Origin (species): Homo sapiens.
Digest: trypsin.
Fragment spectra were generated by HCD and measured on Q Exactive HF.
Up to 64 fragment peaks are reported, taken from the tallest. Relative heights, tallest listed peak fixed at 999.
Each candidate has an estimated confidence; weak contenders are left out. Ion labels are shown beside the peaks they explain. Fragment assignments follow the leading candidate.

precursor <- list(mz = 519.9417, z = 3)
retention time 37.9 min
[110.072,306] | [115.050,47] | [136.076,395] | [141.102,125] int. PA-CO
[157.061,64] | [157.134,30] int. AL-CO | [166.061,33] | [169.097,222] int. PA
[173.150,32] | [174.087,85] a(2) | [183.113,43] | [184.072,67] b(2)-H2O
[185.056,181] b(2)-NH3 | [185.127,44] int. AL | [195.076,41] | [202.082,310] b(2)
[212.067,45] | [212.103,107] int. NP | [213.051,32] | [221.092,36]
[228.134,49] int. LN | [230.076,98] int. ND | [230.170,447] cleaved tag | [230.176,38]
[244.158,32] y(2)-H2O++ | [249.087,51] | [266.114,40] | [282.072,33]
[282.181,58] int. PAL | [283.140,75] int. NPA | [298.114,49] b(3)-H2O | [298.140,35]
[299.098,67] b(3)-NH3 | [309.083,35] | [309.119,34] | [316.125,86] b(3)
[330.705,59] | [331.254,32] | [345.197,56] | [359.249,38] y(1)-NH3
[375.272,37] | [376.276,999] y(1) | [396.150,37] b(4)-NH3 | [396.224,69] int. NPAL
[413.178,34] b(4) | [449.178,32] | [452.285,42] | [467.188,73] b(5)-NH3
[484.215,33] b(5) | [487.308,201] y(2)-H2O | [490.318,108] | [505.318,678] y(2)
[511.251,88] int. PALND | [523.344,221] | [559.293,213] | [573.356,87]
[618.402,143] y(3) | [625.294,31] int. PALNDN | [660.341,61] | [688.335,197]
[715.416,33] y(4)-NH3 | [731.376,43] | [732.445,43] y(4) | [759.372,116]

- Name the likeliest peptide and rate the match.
  NSNPALNDNLEK[+229.1629]
Match confidence: 0.99

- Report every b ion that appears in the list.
  b2, b3, b4 and b5.

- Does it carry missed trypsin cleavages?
  There are none.